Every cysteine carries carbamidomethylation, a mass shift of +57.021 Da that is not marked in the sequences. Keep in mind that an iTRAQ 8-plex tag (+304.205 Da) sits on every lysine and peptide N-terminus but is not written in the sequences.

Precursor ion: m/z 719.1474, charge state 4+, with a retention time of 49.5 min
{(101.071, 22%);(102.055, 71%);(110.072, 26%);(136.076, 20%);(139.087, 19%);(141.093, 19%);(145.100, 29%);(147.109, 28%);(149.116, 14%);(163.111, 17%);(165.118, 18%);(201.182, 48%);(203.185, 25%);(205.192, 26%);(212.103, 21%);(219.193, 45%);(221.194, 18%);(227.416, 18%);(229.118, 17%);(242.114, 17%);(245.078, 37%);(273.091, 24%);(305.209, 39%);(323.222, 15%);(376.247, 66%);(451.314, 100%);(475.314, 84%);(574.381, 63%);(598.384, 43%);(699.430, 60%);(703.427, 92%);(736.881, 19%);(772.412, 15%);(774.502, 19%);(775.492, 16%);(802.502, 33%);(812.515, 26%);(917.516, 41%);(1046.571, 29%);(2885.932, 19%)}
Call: AVVEVDESGTQAAAATGTVITFK
Probability: 99%
Alternative assignments: none close
Mods: only the fixed ones | Monoisotopic mass: 2872.5643 Da | Intensity explained: 62% | Backbone bonds with an ion: 11 of 22 | Residues the ladder does not order: S8-V19
Fragment matches: {"101.071": "immonium Q", "102.055": "immonium E", "229.118": "int VE", "245.078": "int DE", "305.209": "whole tag", "376.247": "b(1)", "451.314": "y(1)", "475.314": "b(2)", "574.381": "b(3)", "598.384": "y(2)", "699.430": "y(3)", "703.427": "b(4)", "774.502": "a(5)", "802.502": "b(5)", "812.515": "y(4)", "917.516": "b(6)", "1046.571": "b(7)"}

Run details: Derived from Capra hircus. The enzyme used for digestion was trypsin. Analysis was carried out on Q Exactive HF.